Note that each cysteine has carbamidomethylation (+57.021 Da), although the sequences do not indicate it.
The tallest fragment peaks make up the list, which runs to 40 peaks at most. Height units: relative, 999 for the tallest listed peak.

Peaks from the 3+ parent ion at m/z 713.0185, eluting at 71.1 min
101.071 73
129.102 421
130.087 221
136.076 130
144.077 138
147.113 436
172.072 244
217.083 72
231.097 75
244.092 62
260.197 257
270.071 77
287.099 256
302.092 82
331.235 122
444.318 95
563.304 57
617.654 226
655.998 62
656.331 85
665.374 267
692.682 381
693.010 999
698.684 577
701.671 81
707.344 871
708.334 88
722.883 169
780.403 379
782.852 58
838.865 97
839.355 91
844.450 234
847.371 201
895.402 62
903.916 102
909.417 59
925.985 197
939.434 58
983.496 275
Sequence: (carb)-QDYKDDATREEAVELALK
Confidence: medium
Fragment matches:
101.071 73 imm Q
129.102 421 y1-H2O
130.087 221 y1-NH3
136.076 130 imm Y
144.077 138 a1
147.113 436 y1
172.072 244 b1
217.083 72 ?
231.097 75 ?
244.092 62 ?
260.197 257 y2
270.071 77 b2-NH3
287.099 256 b2
302.092 82 ?
331.235 122 y3
444.318 95 y4
563.304 57 y15 3+
617.654 226 y16 3+
655.998 62 y17 3+
656.331 85 y17 3+ isotope
665.374 267 y12 2+
692.682 381 ?
693.010 999 ?
698.684 577 ?
701.671 81 ?
707.344 871 parent-NH3 3+
708.334 88 ?
722.883 169 y13 2+
780.403 379 y14 2+
782.852 58 b13 2+
838.865 97 b14-NH3 2+
839.355 91 ?
844.450 234 y15 2+
847.371 201 b14 2+
895.402 62 b15-NH3 2+
903.916 102 b15 2+
909.417 59 ?
925.985 197 y16 2+
939.434 58 b16 2+
983.496 275 y17 2+

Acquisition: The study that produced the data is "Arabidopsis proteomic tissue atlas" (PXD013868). The sample was taken from Arabidopsis thaliana. Conditions of this sample: strain: Columbia-0; genotype: wild type. The proteins were cleaved with trypsin. MS2 spectra: HCD, acquired on Q Exactive HF.